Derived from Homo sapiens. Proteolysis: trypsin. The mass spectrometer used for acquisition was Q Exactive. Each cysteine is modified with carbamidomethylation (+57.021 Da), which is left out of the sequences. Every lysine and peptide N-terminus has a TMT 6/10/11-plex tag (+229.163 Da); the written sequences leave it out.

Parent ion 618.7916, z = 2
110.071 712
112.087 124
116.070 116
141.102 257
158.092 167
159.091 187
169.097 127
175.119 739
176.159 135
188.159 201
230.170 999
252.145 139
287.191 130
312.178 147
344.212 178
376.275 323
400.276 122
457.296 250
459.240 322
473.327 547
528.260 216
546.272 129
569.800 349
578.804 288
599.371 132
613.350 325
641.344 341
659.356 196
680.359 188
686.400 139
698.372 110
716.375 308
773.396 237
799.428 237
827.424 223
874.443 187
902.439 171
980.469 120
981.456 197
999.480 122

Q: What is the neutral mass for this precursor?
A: 1235.569 Da, which is the difference m/z − 1.00728 multiplied by 2.

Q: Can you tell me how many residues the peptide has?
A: Number of residues: 7.

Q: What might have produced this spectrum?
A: NDS(ph)LWHR
Confidence in the match: 0.99

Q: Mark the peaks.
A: 110.07 -> immonium H, 112.09 -> immonium R-NH3, 158.09 -> y1-NH3, 159.09 -> immonium W, 175.12 -> y1, 230.17 -> whole tag, 312.18 -> y2, 344.21 -> b1, 459.24 -> b2, 528.26 -> b3-H3PO4, 569.80 -> p-H3PO4 2+, 641.34 -> b4-H3PO4, 680.36 -> y5-H3PO4, 827.42 -> b5-H3PO4

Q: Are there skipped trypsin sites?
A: Zero missed sites.

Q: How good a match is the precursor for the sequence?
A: With a calculated m/z of 618.7898, the error comes to +2.8 ppm.

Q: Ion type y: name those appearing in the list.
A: y1 and y2.

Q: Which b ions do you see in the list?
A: b1 and b2.